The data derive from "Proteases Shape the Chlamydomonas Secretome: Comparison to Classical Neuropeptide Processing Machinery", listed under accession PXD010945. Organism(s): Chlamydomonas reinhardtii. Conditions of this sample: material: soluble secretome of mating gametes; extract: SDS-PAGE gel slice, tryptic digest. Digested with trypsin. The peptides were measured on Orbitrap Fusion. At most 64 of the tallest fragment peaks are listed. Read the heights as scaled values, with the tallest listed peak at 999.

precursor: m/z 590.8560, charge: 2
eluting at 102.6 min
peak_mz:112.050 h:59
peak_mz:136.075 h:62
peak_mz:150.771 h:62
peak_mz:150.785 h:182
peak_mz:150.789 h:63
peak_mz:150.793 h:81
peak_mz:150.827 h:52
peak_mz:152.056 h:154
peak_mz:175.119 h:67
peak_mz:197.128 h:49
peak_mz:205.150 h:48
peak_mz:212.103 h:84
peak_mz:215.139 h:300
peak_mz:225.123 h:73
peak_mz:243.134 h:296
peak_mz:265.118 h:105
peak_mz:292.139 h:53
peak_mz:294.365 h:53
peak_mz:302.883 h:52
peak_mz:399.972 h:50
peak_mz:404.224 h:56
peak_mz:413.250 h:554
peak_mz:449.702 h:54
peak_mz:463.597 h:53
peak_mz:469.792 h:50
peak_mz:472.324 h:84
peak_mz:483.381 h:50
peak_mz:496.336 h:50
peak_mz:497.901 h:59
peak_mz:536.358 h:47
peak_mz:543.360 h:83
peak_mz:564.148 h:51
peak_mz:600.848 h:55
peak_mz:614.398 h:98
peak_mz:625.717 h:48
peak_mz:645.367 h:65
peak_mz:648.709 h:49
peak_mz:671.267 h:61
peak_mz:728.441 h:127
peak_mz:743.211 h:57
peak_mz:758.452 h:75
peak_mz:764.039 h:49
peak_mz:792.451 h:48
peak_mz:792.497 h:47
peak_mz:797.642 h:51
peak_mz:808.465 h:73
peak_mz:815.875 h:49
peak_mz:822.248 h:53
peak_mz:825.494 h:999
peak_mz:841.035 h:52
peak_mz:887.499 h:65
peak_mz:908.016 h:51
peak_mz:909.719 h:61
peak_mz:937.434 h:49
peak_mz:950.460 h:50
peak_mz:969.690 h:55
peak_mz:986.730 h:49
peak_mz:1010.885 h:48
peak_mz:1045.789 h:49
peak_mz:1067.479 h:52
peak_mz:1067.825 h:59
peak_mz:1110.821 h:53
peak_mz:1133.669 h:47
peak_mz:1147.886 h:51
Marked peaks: 175.119 y1, 472.324 y4, 543.360 y5, 614.398 y6, 728.441 y7, 825.494 y8, 413.250 y8²⁺, 469.792 y9²⁺, 243.134 b2, 808.465 y8-NH3, 225.123 b2-H2O, 215.139 a2, 212.103 int(PN)
Top hit: ELLPNAAALLR, probability 99%
Formula: C53H93N15O15; Monoisotopic mass: 1179.6976 Da; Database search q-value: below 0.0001; From protein: Importin N-terminal domain-containing protein (CHLRE_02g084650v5, A0A2K3E0S6); Protein positions: 943-953; Taxon: Chlamydomonas reinhardtii; Measured neutral mass: 1179.697 Da